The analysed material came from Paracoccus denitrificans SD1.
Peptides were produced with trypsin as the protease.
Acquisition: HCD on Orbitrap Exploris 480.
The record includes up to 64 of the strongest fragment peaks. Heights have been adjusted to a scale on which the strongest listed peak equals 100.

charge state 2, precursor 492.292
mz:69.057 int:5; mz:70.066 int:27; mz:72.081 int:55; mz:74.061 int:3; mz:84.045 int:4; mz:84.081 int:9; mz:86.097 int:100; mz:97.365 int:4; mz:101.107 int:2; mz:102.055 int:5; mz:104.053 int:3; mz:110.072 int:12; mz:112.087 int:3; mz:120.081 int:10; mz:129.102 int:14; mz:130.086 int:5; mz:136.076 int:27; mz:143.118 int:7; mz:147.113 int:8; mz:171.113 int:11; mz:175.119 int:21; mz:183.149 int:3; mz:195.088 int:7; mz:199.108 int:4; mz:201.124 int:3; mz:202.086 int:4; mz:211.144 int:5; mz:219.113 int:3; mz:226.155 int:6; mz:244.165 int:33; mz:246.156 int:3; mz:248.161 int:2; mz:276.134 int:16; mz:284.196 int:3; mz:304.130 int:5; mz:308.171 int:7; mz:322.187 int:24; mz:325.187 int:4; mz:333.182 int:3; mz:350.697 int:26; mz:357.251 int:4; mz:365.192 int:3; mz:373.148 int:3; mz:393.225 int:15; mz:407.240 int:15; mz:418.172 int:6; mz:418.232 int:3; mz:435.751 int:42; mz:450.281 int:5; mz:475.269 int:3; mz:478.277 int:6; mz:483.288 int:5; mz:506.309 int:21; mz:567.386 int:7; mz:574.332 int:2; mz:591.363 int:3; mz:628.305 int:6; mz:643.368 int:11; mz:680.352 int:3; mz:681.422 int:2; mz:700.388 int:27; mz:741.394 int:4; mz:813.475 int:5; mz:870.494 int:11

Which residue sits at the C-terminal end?
Arginine [R].

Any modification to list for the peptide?
No modification to report.

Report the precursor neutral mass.
Subtract 1.00728 from the m/z and multiply the result by 2: 982.569 Da.

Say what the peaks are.
y1 = 175.119, y2 = 246.156, y3 = 393.225, y4 = 506.309, y5 = 643.368, y5^2+ = 322.187, y6 = 700.388, y6^2+ = 350.697, y7 = 813.475, y7^2+ = 407.240, y8 = 870.494, y8^2+ = 435.751, b2 = 171.113, b3 = 284.196, b5 = 478.277, b6 = 591.363, a2 = 143.118, a5 = 450.281, precursor-H2O^2+ = 483.288, internal GH = 195.088, internal FA = 219.113, internal LGH = 308.171, internal GLGH = 365.192, imm L/I = 86.097, imm H = 110.072, imm R-NH3 = 112.087, imm F = 120.081

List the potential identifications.
LGLGHIFAR
Match confidence: very strong, 99%
Other contenders: n/a

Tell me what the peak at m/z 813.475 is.
The m/z 813.475 peak is y7, meaning the last 7 residues (LGHIFAR), charge 1+.

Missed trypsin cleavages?
The peptide contains none.

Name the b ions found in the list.
b2, b3, b5 and b6.

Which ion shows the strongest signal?
The ion imm L/I accounts for m/z 86.097: the immonium ion of leucine or isoleucine.